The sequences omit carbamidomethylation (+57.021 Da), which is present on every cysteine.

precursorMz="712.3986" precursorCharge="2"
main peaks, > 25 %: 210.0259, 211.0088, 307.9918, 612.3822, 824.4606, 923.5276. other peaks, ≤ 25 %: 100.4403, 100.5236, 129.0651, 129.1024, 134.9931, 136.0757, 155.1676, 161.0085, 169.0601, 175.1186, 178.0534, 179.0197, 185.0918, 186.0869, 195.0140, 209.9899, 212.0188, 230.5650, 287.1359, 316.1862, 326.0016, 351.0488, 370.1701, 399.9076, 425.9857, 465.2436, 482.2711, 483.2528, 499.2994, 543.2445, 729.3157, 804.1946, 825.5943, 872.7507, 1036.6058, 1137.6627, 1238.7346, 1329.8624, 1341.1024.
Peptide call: GQTTIVPDIPQVR [50%] or GQTTIVPDLPQVR [50%]
Measured neutral mass: 1422.783 Da
Peaks accounted for for the leading candidate: 824.4606 = y7 | 612.3822 = y5 | 923.5276 = y8 | 186.0869 = b2 | 175.1186 = y1 | 370.1701 = b4-18 | 499.2994 = y4 | 1137.6627 = y10 | 483.2528 = b5-18 | 287.1359 = b3 | 1036.6058 = y9 | 169.0601 = b2-17 | 482.2711 = y4-17 | 316.1862 = int(TTI)

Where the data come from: Species listed for the study: Leishmania tarentolae and Trypanosoma cruzi cruzi. The sample was digested using trypsin. Instrument = Q Exactive.